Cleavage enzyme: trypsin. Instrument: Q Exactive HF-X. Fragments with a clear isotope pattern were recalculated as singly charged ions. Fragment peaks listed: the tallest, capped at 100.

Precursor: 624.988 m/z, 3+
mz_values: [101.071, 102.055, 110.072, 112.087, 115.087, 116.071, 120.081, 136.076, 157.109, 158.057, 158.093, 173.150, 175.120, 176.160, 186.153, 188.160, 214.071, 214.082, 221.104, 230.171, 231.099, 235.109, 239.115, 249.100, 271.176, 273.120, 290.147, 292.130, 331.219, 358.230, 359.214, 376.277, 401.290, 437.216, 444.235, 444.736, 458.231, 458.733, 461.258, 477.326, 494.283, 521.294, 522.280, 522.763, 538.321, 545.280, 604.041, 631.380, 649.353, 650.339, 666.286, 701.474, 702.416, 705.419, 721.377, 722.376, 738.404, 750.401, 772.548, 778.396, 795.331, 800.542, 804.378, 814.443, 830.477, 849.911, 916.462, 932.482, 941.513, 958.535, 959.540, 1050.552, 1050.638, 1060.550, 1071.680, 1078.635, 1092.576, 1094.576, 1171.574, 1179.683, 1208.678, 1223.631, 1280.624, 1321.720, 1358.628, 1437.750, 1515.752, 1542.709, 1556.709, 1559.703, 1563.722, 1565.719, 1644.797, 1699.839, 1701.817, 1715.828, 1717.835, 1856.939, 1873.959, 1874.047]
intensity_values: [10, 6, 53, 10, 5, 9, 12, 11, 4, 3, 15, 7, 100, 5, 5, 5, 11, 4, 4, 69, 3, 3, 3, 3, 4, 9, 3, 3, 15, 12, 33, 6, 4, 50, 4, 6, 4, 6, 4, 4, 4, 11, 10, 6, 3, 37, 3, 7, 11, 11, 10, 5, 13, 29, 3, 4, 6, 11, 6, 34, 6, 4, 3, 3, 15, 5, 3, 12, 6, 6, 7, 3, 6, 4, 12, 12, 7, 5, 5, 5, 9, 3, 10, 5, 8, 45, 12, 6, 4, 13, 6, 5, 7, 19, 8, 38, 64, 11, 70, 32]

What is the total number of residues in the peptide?
11 residues in total.

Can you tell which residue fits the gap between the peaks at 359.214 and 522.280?
Here the gap is 163.066, a match for tyrosine (Y) with its residue mass of 163.063.

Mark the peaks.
{"y1": 175.120, "cleaved tag": 230.171, "y3": 437.216, "b1": 359.214, "a1": 331.219, "y1-NH3": 158.093, "imm F": 120.081, "b5": 1078.635, "b3": 650.339, "imm Y": 136.076, "imm R-NH3": 112.087, "b2": 522.280, "imm Q": 101.071, "y5": 666.286, "y2-NH3": 273.120, "imm E": 102.055, "a5": 1050.638, "y6": 795.331, "b7": 1321.720, "y1-H2O": 157.109, "a2": 494.283, "y2": 290.147, "y8": 1223.631, "b4": 721.377}

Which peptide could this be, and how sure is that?
[+229.1629]-EYQAK[+229.1629]ENDFDR (firm)

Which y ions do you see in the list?
y1, y2, y3, y5, y6 and y8.

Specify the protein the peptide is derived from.
Coatomer subunit epsilon (COPE, O14579), residues 289 to 299.

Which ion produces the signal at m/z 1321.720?
m/z 1321.720 is labelled b7, which refers to the first 7 residues (EYQAKEN), charge 1+.

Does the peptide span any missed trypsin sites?
1, C-terminal to K5.